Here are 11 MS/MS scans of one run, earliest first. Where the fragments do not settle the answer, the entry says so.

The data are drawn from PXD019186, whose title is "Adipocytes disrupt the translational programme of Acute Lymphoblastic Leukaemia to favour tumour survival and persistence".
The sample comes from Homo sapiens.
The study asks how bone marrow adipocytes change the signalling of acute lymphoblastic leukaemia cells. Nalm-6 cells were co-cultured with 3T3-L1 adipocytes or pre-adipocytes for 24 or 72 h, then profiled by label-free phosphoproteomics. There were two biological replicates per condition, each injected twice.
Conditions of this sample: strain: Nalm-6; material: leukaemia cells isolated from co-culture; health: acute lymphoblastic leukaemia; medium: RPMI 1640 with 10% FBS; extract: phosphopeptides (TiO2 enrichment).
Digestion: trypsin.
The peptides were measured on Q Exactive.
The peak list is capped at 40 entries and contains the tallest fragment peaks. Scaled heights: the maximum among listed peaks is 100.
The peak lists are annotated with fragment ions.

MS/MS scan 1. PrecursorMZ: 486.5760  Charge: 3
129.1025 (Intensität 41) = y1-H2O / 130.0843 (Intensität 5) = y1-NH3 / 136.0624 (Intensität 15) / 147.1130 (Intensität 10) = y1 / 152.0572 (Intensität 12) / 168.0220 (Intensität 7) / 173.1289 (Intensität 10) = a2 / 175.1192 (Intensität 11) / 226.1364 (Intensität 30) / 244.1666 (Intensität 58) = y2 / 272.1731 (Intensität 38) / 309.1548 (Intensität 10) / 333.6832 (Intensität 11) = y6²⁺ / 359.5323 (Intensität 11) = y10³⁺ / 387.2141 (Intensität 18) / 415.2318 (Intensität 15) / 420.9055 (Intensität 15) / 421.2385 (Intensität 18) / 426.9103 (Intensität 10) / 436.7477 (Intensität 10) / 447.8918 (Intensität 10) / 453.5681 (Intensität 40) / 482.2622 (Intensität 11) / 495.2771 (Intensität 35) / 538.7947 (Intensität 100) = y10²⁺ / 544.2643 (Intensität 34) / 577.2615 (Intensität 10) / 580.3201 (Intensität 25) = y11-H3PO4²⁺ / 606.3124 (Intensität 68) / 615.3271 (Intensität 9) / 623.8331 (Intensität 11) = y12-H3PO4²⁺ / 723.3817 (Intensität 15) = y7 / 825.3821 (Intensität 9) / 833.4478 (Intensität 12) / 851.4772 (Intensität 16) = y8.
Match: LST[+79.9663]PQKGPSTHPK (prob. 95%); else LS[+79.9663]TPQKGPSTHPK (prob. 5%)
Organism: Homo sapiens

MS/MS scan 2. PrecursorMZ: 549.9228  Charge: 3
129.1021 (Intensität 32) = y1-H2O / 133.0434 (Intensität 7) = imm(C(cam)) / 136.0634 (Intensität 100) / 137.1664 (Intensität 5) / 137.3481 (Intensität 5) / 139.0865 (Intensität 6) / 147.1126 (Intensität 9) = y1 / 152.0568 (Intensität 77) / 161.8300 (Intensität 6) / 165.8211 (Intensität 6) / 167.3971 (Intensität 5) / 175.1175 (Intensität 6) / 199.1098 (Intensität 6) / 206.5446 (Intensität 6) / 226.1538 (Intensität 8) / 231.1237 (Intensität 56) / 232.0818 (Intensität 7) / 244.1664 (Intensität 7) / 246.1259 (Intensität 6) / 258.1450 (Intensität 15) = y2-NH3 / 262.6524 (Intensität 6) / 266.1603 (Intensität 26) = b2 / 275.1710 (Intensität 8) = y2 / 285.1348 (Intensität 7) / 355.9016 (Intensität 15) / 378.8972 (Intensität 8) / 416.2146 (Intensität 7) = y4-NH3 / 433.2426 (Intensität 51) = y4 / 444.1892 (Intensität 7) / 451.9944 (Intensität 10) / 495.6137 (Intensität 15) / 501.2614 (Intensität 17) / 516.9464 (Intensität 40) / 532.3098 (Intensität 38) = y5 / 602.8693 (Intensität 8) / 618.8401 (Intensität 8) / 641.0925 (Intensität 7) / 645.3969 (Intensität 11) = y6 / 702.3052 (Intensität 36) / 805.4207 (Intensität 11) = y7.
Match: KHPSS[+79.9663]PEC[+57.0215]LVSAQK (prob. 80%); else KHPS[+79.9663]SPEC[+57.0215]LVSAQK (prob. 20%)
Organism: Homo sapiens

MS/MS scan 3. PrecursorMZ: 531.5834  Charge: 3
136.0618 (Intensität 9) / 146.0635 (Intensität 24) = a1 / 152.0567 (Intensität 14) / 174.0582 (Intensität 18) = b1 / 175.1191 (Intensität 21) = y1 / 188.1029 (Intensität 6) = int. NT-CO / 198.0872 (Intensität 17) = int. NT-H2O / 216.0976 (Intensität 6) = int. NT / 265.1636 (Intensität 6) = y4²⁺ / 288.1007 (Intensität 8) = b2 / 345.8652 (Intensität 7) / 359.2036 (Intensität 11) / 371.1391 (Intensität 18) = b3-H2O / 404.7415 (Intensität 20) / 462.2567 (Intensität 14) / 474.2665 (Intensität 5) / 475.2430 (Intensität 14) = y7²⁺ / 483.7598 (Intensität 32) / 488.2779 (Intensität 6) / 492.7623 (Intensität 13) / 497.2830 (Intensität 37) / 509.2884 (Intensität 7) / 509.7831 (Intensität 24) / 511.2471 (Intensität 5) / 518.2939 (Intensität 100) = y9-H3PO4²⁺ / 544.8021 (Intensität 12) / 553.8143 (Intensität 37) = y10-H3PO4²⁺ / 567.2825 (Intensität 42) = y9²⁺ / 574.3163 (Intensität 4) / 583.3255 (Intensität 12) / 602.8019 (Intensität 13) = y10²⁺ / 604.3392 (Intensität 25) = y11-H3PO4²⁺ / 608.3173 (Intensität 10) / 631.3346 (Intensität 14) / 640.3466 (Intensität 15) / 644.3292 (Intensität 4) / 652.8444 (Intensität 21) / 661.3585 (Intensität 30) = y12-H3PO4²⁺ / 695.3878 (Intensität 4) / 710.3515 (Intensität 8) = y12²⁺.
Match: [+42.0106]-MNTAPSRPS[+79.9663]PTRR (prob. 90%)
Organism: Homo sapiens

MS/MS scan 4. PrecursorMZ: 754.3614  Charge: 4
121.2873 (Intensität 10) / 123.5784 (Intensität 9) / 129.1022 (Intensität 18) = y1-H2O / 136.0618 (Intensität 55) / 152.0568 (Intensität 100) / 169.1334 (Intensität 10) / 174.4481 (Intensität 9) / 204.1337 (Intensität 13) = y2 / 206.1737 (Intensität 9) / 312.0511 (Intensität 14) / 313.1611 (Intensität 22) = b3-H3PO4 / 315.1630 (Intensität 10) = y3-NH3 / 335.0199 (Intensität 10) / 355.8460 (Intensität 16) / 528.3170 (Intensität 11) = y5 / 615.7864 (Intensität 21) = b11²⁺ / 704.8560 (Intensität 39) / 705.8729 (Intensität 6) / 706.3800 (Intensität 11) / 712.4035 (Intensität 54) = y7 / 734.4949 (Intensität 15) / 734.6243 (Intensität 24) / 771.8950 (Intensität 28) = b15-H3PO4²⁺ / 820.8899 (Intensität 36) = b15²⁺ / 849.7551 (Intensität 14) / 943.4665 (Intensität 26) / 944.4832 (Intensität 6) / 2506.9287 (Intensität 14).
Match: RSS[+79.9663]PSARPPDVPGQQPQAAKS[+79.9663]PSPVQGK (prob. 45%); else RS[+79.9663]SPSARPPDVPGQQPQAAKS[+79.9663]PSPVQGK (prob. 10%)

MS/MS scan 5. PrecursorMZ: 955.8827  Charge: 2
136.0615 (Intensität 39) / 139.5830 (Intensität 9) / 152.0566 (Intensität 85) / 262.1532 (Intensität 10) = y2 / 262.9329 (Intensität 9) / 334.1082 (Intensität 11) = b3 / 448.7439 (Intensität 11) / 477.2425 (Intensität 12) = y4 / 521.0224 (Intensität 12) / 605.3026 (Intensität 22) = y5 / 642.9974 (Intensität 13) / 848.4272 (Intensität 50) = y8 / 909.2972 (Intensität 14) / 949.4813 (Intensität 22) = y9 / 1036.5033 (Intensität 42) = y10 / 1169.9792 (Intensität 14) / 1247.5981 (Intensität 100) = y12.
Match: MSDYS[+79.9663]PNSTGSVQNTSR (prob. 90%); else MSDY[+79.9663]SPNSTGSVQNTSR (prob. 5%)
Organism: Homo sapiens

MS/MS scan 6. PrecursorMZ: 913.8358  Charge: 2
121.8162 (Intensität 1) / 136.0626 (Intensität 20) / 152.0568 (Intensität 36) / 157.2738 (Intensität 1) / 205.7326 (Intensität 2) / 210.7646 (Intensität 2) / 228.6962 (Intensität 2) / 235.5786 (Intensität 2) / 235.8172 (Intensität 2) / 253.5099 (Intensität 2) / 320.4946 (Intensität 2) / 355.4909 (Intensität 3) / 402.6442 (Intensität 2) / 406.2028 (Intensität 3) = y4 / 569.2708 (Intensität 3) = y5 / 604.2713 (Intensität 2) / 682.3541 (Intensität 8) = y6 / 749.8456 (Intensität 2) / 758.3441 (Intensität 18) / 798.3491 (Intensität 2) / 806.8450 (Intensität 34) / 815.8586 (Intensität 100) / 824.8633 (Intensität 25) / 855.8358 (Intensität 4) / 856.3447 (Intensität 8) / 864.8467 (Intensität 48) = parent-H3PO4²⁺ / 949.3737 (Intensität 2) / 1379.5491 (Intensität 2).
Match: DS[+79.9663]YSSSRS[+79.9663]DLYSSGR (prob. 10%); else DS[+79.9663]YSSS[+79.9663]RSDLYSSGR (prob. 5%); else DS[+79.9663]YSS[+79.9663]SRSDLYSSGR (prob. 5%); else DS[+79.9663]YS[+79.9663]SSRSDLYSSGR (prob. 5%)

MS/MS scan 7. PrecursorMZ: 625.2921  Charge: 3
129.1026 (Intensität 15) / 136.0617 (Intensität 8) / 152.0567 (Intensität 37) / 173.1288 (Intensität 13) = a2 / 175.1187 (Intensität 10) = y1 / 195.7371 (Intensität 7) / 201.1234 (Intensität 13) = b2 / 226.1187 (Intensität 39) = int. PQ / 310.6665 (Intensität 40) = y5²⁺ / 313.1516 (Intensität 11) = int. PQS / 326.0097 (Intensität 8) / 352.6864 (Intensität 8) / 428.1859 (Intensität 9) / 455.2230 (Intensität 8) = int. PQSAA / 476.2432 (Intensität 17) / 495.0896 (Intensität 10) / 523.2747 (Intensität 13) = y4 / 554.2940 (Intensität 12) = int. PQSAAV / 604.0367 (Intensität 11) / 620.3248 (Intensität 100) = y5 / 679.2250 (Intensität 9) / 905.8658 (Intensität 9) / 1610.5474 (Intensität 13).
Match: LSMPQSAAVS[+79.9663]TTPPHNR (prob. 40%); else LSMPQS[+79.9663]AAVSTTPPHNR (prob. 20%); else LSMPQSAAVSTT[+79.9663]PPHNR (prob. 15%); else LSMPQSAAVST[+79.9663]TPPHNR (prob. 10%)
Organism: Homo sapiens

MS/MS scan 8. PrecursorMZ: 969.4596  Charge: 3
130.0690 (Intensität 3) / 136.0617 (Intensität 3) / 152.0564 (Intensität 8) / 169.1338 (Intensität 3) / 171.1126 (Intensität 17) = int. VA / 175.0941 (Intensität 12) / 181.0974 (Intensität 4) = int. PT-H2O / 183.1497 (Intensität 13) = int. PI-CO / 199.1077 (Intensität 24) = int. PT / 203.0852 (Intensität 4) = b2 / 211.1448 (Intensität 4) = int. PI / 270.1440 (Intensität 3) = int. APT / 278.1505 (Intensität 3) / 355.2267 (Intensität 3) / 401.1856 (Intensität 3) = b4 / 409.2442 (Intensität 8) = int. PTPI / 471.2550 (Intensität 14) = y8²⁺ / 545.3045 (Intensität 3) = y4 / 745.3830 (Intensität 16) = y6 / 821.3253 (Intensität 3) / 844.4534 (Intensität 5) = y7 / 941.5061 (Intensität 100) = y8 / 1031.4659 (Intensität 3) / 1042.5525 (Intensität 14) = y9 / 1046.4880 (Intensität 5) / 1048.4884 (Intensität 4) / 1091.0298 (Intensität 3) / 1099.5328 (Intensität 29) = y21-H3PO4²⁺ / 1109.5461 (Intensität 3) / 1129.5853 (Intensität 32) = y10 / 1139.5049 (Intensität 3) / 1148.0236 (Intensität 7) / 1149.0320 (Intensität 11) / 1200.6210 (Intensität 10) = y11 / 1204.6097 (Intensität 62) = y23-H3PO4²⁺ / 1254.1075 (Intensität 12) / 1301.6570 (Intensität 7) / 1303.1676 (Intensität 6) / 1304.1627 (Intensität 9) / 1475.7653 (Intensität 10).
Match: MAPTPIPTRS[+79.9663]PSDSSTASTPVAEQIER (prob. 50%); else MAPTPIPTRSPS[+79.9663]DSSTASTPVAEQIER (prob. 15%); else MAPTPIPTRSPSDS[+79.9663]STASTPVAEQIER (prob. 10%); else MAPTPIPTRSPSDSS[+79.9663]TASTPVAEQIER (prob. 10%)

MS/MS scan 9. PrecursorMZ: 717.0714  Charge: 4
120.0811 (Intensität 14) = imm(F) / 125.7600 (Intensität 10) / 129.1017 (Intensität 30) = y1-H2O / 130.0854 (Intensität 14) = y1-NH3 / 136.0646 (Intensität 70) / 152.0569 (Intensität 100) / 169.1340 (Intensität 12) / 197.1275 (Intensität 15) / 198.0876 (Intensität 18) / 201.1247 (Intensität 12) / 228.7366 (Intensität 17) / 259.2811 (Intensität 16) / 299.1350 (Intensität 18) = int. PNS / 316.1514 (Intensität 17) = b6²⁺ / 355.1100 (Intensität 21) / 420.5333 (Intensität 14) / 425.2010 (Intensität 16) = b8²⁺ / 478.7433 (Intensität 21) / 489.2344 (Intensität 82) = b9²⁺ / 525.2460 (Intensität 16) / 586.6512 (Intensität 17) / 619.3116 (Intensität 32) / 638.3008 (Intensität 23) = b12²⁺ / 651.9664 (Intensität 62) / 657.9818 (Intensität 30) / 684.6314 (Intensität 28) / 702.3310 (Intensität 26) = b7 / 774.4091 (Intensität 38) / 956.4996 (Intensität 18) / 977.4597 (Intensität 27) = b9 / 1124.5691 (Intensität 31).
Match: HSTPHAAFQPNSQIGEEMSQNS[+79.9663]FIK (prob. 45%); else HSTPHAAFQPNSQIGEEMS[+79.9663]QNSFIK (prob. 40%)
Organism: Homo sapiens

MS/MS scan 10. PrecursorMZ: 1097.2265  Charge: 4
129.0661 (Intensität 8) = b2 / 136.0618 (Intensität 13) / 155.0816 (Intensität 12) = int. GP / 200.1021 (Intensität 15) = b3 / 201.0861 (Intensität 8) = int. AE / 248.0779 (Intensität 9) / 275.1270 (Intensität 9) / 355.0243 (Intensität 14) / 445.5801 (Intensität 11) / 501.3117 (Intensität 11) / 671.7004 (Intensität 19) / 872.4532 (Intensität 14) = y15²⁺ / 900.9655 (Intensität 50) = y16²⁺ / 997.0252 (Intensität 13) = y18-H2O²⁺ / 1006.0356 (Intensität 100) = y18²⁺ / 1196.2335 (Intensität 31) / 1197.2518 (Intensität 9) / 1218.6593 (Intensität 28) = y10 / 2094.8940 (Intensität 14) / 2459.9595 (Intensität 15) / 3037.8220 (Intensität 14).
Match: GAAEEEQQDS[+79.9663]GS[+79.9663]EPRGDEDDIPLGPQSNVSLLDQHQHLK (prob. 60%)

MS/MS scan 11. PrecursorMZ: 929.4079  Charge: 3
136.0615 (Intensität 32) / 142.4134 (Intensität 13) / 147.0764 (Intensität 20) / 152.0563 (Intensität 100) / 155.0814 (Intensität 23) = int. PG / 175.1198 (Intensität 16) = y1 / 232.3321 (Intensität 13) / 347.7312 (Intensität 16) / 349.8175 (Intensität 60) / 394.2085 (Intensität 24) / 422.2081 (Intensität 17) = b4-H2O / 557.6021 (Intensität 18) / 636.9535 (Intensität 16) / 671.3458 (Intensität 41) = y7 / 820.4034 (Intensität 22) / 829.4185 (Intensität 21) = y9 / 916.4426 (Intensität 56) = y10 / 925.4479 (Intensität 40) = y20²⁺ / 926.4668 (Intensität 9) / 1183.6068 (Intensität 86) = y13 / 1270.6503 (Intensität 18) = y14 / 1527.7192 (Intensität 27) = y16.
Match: [-17.0265]-QQSLGGSES[+79.9663]PGPAPC[+57.0215]SPGLSASPASSPGR (prob. 55%); else [-17.0265]-QQSLGGS[+79.9663]ESPGPAPC[+57.0215]SPGLSASPASSPGR (prob. 20%); else [-17.0265]-QQS[+79.9663]LGGSESPGPAPC[+57.0215]SPGLSASPASSPGR (prob. 15%)
Organism: Homo sapiens